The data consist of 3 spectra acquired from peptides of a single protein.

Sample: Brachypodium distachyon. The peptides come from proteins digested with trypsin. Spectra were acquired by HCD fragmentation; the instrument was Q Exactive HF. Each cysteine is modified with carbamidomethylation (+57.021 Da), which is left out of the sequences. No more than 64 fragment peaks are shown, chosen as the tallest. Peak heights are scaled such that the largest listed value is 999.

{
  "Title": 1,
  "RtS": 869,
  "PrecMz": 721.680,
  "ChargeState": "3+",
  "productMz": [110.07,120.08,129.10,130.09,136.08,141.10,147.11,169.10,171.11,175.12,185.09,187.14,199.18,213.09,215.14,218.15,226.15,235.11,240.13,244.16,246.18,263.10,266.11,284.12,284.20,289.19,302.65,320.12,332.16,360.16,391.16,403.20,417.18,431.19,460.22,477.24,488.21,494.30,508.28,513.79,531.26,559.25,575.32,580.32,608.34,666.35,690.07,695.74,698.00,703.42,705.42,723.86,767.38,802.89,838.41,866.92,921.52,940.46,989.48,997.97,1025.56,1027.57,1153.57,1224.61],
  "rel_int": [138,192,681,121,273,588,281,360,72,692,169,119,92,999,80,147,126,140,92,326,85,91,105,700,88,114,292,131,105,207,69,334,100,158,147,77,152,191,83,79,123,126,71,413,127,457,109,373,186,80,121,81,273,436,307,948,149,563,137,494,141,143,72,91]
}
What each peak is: 120.08 (imm(F)), 141.10 (a2), 169.10 (b2), 171.11 (int(IG)), 175.12 (y1), 185.09 (int(PD-CO)), 213.09 (int(PD)), 235.11 (int(DF-CO)), 263.10 (int(DF)), 266.11 (b3-H2O), 284.12 (b3), 284.20 (int(IIG)), 320.12 (int(DFG)), 360.16 (int(PDF)), 391.16 (int(DFGA)), 403.20 (a4), 417.18 (int(PDFG)), 431.19 (b4), 460.22 (a5), 488.21 (b5), 494.30 (y8++), 531.26 (a6), 559.25 (b6), 580.32 (y10++), 666.35 (y12++), 698.00 (y20+++), 723.86 (y13++), 767.38 (y14++), 802.89 (y15++), 838.41 (y16++), 866.92 (y17++), 940.46 (y18++), 997.97 (y19++)
Top hit: APDFGAASDGDGDRNMIIGKR
Posterior probability: 0.99
Alternative assignments: none

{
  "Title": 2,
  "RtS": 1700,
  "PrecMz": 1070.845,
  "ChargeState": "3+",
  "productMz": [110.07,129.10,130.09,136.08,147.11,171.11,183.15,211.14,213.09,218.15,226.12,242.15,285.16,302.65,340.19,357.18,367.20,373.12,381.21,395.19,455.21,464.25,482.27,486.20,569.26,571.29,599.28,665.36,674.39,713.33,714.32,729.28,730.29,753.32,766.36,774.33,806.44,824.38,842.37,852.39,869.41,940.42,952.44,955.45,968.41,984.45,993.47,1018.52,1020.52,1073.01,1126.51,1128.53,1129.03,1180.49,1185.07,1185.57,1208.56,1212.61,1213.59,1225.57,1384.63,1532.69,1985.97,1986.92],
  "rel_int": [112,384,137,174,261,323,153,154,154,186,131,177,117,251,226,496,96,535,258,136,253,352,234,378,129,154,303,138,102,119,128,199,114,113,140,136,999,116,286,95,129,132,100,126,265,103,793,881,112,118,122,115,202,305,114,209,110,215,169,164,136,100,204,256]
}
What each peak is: 110.07 (imm(H)), 129.10 (y1-H2O), 130.09 (y1-NH3), 136.08 (imm(Y)), 147.11 (y1), 171.11 (b2), 183.15 (int(PL-CO)), 211.14 (int(PL)), 213.09 (int(DP)), 218.15 (y2), 242.15 (b3), 285.16 (int(LNG)), 340.19 (int(PLE)), 357.18 (b4), 373.12 (int(PDC)), 381.21 (y3), 455.21 (int(PLED)), 464.25 (y4-H2O), 482.27 (y4), 486.20 (int(PDCI)), 569.26 (b6), 599.28 (int(PDCIL)), 713.33 (int(PDCILN)), 729.28 (b7), 766.36 (y14++), 806.44 (y7), 842.37 (b8), 955.45 (b9), 984.45 (y18-H2O++), 993.47 (y18++), 1018.52 (y9), 1126.51 (b11), 1128.53 (y21++), 1129.03 (y21++ iso1), 1185.07 (y22++), 1185.57 (y22++ iso1), 1208.56 (b12-NH3), 1212.61 (y11), 1225.57 (b12), 1384.63 (y13), 1532.69 (b29++)
Top hit: LGADPDCILNGVPLEDFGDGHPDPNLTYAK
Posterior probability: 0.99
Alternative assignments: none

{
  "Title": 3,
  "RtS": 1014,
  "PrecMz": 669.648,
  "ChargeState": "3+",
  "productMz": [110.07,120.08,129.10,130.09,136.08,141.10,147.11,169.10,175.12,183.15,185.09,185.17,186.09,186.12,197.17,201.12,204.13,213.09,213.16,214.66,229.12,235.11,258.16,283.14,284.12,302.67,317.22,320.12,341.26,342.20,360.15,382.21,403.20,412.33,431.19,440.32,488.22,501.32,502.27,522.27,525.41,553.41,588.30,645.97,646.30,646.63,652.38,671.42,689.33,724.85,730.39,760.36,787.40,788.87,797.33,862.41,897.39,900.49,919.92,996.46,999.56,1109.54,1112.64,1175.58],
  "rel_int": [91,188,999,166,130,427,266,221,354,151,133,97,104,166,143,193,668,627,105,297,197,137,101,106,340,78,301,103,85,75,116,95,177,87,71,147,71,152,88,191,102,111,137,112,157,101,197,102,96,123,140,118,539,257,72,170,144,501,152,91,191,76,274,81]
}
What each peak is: 120.08 (imm(F)), 129.10 (y1-H2O), 130.09 (y1-NH3), 141.10 (a2), 147.11 (y1), 169.10 (b2), 186.12 (y2-H2O), 204.13 (y2), 284.12 (b3), 317.22 (y3), 320.12 (int(DFG)), 360.15 (int(PDF)), 403.20 (a4), 431.19 (b4), 488.22 (b5), 502.27 (y9++), 588.30 (y11++), 645.97 (y19+++), 646.30 (y19+++ iso1), 689.33 (y13++), 724.85 (y14++), 760.36 (y15++), 788.87 (y16++), 862.41 (y17++), 919.92 (y18++), 1175.58 (y11)
Top hit: APDFGAASDGDGDRNMIIGK
Posterior probability: 0.99
Alternative assignments: none

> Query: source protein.
phosphoglucomutase (alpha-D-glucose-1,6-bisphosphate-dependent) (LOC100838190, A0A0Q3JDL9).

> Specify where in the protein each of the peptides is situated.
LGADPDCILNGVPLEDFGDGHPDPNLTYAK (273-302), APDFGAASDGDGDRNMIIGK (313-332), APDFGAASDGDGDRNMIIGKR (313-333).

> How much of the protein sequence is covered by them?
The protein has 598 residues and they cover 51 of them (9%).